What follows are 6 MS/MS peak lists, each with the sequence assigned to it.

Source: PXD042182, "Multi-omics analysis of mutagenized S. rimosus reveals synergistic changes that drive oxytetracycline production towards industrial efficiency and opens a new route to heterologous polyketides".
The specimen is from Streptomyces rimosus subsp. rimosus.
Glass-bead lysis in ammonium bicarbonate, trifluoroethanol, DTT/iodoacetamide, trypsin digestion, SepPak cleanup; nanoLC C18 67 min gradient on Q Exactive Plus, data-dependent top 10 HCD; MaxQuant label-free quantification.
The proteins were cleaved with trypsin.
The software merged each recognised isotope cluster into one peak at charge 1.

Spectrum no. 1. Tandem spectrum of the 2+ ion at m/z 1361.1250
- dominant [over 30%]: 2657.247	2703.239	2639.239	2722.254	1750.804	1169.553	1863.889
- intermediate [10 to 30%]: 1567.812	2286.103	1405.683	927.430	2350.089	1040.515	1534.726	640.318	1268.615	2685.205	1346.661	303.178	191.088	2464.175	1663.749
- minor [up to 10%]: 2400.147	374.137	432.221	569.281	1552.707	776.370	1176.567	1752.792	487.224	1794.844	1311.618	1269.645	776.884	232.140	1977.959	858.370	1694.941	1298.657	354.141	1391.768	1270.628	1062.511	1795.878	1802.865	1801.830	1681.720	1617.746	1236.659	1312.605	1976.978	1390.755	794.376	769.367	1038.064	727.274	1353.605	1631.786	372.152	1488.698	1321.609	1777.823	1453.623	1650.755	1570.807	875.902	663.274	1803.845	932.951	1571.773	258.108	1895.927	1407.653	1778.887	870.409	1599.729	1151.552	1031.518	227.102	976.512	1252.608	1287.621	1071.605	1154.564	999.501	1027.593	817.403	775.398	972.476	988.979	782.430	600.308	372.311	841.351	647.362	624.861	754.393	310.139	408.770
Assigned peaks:
ion	m/z
y2 +GR	232.14
y3 +A	303.18
y4 +E	432.22
y5 +H	569.28
y6 +A	640.32
y7 +E	769.37
y8 +T	870.41
y9 +G	927.43
y10 +L	1040.52
y11 +E	1169.55
y12 +V	1268.62
y13 +H	1405.68
y14 +E	1534.73
y15 +E	1663.75
y16 +S	1750.80
y16^2	875.90
y17 +I	1863.89
y18 +I	1976.98
y18^2	988.98
y19^2 +M[+15.9949]	1062.51
y21 +PE	2350.09
y22 +N	2464.18
b2 +EQ	258.11
b3 +N	372.15
b7	858.37
b12	1453.62
b13 +V	1552.71
b14 +E	1681.72
b15 +L	1794.84
y11-18	1151.55
y21-64	2286.10
y22-64	2400.15
y23-18^2	1287.62
b3-18	354.14
b6-18	727.27
b7-17	841.35
b13-64	1488.70
b14-64	1617.75
b15-17	1777.82
internal-PE	227.10
internal-PEM[+15.9949]	374.14
internal-PEM[+15.9949]I	487.22
internal-PEM[+15.9949]II	600.31
Possible sequences: {"EQNPEM[+15.9949]IISEEHVELGTEAHEAGR": "99%"}
Mods: oxidation on M6
Mass error: +0.2 ppm
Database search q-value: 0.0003
Taxon: Streptomyces rimosus

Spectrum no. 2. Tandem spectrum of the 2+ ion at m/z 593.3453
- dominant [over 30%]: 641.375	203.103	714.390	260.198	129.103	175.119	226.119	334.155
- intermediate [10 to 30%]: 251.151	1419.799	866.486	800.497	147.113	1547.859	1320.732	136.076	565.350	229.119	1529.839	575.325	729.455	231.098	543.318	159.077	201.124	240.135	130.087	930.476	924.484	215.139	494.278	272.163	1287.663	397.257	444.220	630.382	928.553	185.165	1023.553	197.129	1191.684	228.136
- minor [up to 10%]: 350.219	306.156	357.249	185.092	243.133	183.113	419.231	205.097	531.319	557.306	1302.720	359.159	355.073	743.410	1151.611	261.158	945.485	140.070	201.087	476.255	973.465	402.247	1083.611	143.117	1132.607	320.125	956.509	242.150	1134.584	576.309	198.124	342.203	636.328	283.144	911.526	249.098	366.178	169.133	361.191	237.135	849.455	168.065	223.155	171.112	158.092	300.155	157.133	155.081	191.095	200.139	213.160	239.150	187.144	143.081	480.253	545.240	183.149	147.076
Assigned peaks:
ion	m/z
y1 +K	147.11
y2 +L	260.20
y3 +P	357.25
y5 +SS	531.32
y6 +V	630.38
y7 +V	729.46
y8 +A	800.50
y9 +Q	928.55
b2 +GT	159.08
y1-18	129.10
y1-17	130.09
y9-17	911.53
b3-18	240.14
Possible sequences: {"GTVQAVVSSPLK": "90%"}
Mods: none
Mass error: -0.4 ppm
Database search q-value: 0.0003
Taxon: Streptomyces rimosus

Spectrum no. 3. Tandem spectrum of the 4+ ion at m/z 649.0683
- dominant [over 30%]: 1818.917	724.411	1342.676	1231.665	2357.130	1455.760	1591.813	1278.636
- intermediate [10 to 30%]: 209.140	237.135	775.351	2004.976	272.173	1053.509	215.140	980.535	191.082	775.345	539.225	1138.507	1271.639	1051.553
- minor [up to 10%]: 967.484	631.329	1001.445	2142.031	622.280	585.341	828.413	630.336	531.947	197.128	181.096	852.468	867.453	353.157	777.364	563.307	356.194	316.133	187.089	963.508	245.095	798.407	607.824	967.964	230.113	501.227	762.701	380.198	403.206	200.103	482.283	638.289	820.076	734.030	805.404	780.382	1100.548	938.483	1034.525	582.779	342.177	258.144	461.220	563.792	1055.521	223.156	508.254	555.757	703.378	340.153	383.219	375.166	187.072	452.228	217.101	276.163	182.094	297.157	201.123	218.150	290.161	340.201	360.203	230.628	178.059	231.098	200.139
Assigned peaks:
ion	m/z
y12	1271.64
y13 +A	1342.68
y14 +I	1455.76
y17 +PEH	1818.92
y19 +AD	2004.98
y20 +H	2142.03
y22^3 +SG	762.70
y23 +A	2357.13
b2 +HV	237.14
b5 +ASG	452.23
b8 +HAD	775.35
b10 +PE	1001.45
b10^2	501.23
b11 +H	1138.51
y3-17	342.18
b3-18	290.16
a2	209.14
internal-AD	187.07
internal-VP	197.13
internal-ASA	230.11
internal-VAS	258.14
internal-ASGH	353.16
Possible sequences: {"HVASGHADPEHIASAERPDASVPSR": "90%"}
Mods: none
Mass error: +0.5 ppm
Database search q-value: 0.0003
Taxon: Streptomyces rimosus

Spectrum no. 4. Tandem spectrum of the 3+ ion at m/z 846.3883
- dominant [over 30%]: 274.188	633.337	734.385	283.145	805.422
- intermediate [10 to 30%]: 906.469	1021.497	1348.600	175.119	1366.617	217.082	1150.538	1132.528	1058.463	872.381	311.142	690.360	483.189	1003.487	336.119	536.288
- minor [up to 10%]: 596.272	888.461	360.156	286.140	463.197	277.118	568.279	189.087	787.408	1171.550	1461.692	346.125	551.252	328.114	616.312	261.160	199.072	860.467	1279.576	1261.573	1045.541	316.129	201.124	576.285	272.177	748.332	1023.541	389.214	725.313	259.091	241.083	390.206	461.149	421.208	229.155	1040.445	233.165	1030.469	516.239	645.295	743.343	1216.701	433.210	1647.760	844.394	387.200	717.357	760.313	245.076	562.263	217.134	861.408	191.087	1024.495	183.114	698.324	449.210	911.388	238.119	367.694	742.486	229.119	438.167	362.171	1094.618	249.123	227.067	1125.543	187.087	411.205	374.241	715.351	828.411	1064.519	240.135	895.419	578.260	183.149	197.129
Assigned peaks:
ion	m/z
y1 +R	175.12
y2 +V	274.19
y3 +D	389.21
y4 +F	536.29
y5 +P	633.34
y6 +T	734.39
y6^2	367.69
y7 +A	805.42
y8 +T	906.47
y9 +D	1021.50
y10 +E	1150.54
y11 +E	1279.58
y12 +S	1366.62
b2 +FY	311.14
b4 +GD	483.19
b5 +L	596.27
b6 +F	743.34
b7 +E	872.38
b8 +W	1058.46
b9 +L	1171.55
y5-17	616.31
y6-17	717.36
y7-18	787.41
y8-18	888.46
y9-18	1003.49
y10-18	1132.53
y11-18	1261.57
y12-18	1348.60
y13-18	1461.69
y14-18	1647.76
b5-18	578.26
b8-18	1040.45
a2	283.15
a5	568.28
a6	715.35
a7	844.39
a8	1030.47
internal-LS-18	183.11
internal-SE-28	189.09
internal-SE-18	199.07
internal-LS	201.12
internal-SE	217.08
internal-ED-18	227.07
internal-DL	229.12
internal-LF-28	233.17
internal-EE-18	241.08
internal-ED	245.08
internal-FE-28	249.12
internal-EE	259.09
internal-LF	261.16
internal-FE	277.12
internal-GDL	286.14
internal-EW	316.13
internal-SEE-18	328.11
internal-YGD	336.12
internal-SEE	346.13
internal-PFD	360.16
internal-FDV	362.17
internal-WLS	387.20
internal-LFE	390.21
internal-GDLF	433.21
internal-SEED	461.15
internal-FEW	463.20
internal-LFEW	576.29
Possible sequences: {"FYGDLFEWLSEEDTATPFDVR": "99%"}
Mods: none
Mass error: -0.1 ppm
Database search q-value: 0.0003
Taxon: Streptomyces rimosus

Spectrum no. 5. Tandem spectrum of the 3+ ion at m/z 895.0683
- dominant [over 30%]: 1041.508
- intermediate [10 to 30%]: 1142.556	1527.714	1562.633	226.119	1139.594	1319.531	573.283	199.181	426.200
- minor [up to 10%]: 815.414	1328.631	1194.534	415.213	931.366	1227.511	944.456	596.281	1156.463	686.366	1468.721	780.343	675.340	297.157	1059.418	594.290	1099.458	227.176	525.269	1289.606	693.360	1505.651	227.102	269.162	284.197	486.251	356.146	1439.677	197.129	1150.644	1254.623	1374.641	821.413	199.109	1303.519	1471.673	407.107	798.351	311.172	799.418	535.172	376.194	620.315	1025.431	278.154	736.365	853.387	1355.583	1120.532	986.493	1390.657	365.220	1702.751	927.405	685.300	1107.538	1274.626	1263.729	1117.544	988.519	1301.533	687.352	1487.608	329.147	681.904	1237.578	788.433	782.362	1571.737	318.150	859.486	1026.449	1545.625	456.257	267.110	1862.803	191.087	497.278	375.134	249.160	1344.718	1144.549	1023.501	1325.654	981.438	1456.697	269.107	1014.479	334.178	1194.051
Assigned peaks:
ion	m/z
y2 +MK	278.15
y3 +H	415.21
y4 +A	486.25
y5 +S	573.28
y6 +I	686.37
y7 +E	815.41
y8 +E	944.46
y9 +P	1041.51
y10 +T	1142.56
y11 +W	1328.63
y12 +Q	1456.70
y13 +D	1571.74
y14 +M	1702.75
y15 +C[+57.0215]	1862.80
y20^2	1194.05
b3 +GAP	226.12
b4 +A	297.16
b9	821.41
b10 +C[+57.0215]	981.44
b12 +MD	1227.51
b13 +Q	1355.58
y9-18	1023.50
y12-17	1439.68
b5-18	376.19
b22-18^2	1194.53
a4	269.16
internal-PV	197.13
internal-TP	199.11
internal-PE	227.10
internal-HM	269.11
internal-PVN	311.17
internal-VND	329.15
internal-PEE	356.15
internal-PAPV	365.22
internal-DVC[+57.0215]	375.13
internal-C[+57.0215]MD	407.11
internal-PVND	426.20
internal-PVNDV	525.27
internal-PAPVND	594.29
internal-PVNDVC[+57.0215]	685.30
Possible sequences: {"GAPAPVNDVC[+57.0215]MDQWTPEEISAHMK": "99%"}
Mods: carbamidomethylation on C10
Mass error: -1.7 ppm
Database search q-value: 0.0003
Taxon: Streptomyces rimosus

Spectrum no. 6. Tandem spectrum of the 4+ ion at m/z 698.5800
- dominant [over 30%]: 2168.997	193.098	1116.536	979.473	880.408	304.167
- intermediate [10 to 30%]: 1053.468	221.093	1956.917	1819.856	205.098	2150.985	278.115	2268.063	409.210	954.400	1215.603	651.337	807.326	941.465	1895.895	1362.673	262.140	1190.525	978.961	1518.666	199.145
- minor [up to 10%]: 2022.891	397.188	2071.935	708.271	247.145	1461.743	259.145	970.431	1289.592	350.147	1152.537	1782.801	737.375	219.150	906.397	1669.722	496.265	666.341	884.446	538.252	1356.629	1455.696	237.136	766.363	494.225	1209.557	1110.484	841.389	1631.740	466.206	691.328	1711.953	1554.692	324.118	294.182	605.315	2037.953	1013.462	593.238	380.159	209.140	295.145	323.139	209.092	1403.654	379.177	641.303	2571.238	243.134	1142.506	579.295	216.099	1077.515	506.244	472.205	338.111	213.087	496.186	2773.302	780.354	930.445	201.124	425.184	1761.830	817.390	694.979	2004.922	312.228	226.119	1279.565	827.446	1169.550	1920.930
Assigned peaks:
ion	m/z
y2 +DK	262.14
y3 +F	409.21
y4 +E	538.25
y5 +L	651.34
y6 +D	766.36
y7 +N	880.41
y8 +V	979.47
y9 +H	1116.54
y10 +V	1215.60
y11 +F	1362.67
y12 +V	1461.74
y16	1819.86
y17 +H	1956.92
y17^2	978.96
y18 +D	2071.94
y19 +P	2169.00
y20 +V	2268.06
y23 +GFV	2571.24
b2 +GY	221.09
b3 +G	278.12
b4 +F	425.18
y19-18	2150.99
b5-18	506.24
b6-18	605.32
b8-18	817.39
a2	193.10
a4	397.19
internal-VV	199.15
internal-GF	205.10
internal-VH-28	209.14
internal-PD	213.09
internal-FV-28	219.15
internal-VH	237.14
internal-LE	243.13
internal-FV	247.15
internal-GFV	304.17
internal-PDH	350.15
internal-HVND	466.21
internal-NDLE	472.21
internal-PDHGGE	593.24
Possible sequences: {"GYGFVVPDHGGEDVFVHVNDLEFDK": "99%"}
Mods: none
Mass error: -0.6 ppm
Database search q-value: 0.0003
Taxon: Streptomyces rimosus